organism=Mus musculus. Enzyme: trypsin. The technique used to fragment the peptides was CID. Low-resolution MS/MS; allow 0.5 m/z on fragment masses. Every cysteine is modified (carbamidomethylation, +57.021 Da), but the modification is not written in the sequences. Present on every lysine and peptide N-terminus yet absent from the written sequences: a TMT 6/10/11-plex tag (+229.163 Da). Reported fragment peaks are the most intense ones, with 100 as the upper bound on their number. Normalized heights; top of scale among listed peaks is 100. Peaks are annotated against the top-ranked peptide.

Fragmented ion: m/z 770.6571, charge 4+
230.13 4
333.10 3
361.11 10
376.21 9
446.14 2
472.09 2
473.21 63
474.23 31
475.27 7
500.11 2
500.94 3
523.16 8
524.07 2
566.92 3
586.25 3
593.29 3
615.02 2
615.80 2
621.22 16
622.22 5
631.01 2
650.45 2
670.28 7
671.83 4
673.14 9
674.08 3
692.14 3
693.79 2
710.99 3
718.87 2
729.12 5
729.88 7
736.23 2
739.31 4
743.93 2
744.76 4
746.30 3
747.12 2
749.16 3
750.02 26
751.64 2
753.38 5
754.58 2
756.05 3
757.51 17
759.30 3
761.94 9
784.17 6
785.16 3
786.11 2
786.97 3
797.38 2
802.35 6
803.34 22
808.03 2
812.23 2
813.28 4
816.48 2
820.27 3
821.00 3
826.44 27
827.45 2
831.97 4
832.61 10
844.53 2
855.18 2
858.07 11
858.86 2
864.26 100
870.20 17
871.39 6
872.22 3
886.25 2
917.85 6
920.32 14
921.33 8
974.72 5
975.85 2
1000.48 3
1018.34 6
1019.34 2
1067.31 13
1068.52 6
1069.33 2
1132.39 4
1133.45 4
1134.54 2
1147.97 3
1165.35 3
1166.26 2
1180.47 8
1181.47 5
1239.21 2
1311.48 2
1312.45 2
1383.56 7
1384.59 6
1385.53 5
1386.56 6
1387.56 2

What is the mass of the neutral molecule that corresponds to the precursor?
3078.599 Da = 4 × (m/z − 1.00728).

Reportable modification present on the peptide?
No, there is none to report.

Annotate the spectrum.
376.21 -> y_1 | 473.21 -> y_2 | 586.25 -> y_3 | 673.14 -> y_4 | 674.08 -> y_4 isotope | 803.34 -> b_5 | 858.07 -> b_13-H2O^2 | 1132.39 -> b_8 | 1133.45 -> b_8 isotope

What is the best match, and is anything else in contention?
CENVATLDPINFETPEAYISLPK [99%]

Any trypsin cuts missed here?
None present.

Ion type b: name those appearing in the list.
b5 and b8.

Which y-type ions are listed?
y1, y2, y3 and y4.